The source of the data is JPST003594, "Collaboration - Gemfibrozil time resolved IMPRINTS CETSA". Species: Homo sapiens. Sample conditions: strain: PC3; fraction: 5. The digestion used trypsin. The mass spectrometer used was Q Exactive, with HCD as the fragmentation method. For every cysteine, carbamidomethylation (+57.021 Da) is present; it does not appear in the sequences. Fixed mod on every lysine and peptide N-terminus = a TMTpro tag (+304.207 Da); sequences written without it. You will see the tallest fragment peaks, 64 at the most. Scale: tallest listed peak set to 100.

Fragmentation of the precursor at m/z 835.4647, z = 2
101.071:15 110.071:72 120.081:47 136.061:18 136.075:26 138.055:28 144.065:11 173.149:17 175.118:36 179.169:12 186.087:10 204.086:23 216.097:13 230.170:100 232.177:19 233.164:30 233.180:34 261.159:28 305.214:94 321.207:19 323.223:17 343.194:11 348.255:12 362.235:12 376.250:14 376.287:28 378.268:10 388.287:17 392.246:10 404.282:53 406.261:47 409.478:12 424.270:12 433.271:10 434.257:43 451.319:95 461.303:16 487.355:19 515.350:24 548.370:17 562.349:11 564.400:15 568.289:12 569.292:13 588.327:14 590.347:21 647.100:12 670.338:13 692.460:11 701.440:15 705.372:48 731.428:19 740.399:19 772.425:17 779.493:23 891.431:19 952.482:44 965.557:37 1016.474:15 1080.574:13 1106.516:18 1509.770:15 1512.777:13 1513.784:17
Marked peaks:
y1 +K	451.319
y2 +I	564.400
y3 +Q	692.460
y4 +S	779.493
y6 +AD	965.557
y7 +N[+0.9840]	1080.574
b1 +V	404.282
b2 +G	461.303
b3 +E	590.347
b4 +N[+0.9840]	705.372
b6 +AD	891.431
b8 +SQ	1106.516
a1	376.287
a3	562.349
imm(Q)	101.071
whole tag	305.214
Proposed sequence: VGEN[+0.9840]ADSQIK
How sure: 99%
Runners-up: none found
PTMs: deamidation on N4 | Formula: C59[13C]14H122N14[15N]4O25 | Calculated monoisotopic mass: 1668.9180 Da | Error: -1.9 ppm | Intensity explained: 33% | Bond coverage: 8 of 9 | Protein match: Histone H1.0 (H1-0, P07305) | Position in protein: 60-69 | Observed mass: 1668.915 Da | Order not fixed by the main ion series: A5-D6